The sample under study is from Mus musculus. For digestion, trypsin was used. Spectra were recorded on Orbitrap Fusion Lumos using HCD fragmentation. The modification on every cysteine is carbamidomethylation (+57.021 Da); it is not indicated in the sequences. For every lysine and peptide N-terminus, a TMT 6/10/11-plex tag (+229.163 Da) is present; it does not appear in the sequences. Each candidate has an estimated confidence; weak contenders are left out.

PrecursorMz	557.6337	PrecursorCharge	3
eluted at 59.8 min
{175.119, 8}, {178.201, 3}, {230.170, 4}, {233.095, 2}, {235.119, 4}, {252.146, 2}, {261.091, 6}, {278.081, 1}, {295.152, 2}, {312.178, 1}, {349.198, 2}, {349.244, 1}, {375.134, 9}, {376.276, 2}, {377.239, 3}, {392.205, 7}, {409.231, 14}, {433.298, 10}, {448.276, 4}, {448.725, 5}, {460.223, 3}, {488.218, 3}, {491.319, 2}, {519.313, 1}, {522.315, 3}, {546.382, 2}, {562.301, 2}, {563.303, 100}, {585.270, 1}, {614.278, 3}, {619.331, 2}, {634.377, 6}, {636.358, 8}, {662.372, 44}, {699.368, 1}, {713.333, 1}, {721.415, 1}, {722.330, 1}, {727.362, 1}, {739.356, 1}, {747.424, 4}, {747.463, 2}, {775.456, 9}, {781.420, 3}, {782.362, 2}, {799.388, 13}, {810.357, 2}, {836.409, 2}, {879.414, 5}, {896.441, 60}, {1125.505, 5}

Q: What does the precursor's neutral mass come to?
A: A neutral mass of 1669.879 Da follows from (m/z − 1.00728) × 3.

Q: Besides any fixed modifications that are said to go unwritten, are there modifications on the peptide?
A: Yes, it bears dioxidation on M7.

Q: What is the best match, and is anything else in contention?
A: {"FADVIPM(diox)NLPHR": "90%"}

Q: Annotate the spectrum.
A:
175.12,y1
230.17,whole tag
233.10,int PM(diox)-CO
235.12,int PH
261.09,int PM(diox)
278.08,int M(diox)N
295.15,y2-NH3
312.18,y2
349.24,a1
375.13,int PM(diox)N
377.24,b1
392.21,y3-NH3
409.23,y3
448.28,b2
448.73,y7++
488.22,int IPM(diox)N
522.32,y4
563.30,b3
585.27,int PM(diox)NLP
619.33,y5-NH3
634.38,a4
636.36,y5
662.37,b4
722.33,int PM(diox)NLPH
747.46,a5
775.46,b5
782.36,y6-NH3
799.39,y6
879.41,y7-NH3
896.44,y7

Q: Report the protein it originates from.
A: Cytochrome P450 2F2 (Cyp2f2, P33267), residues 359 to 370.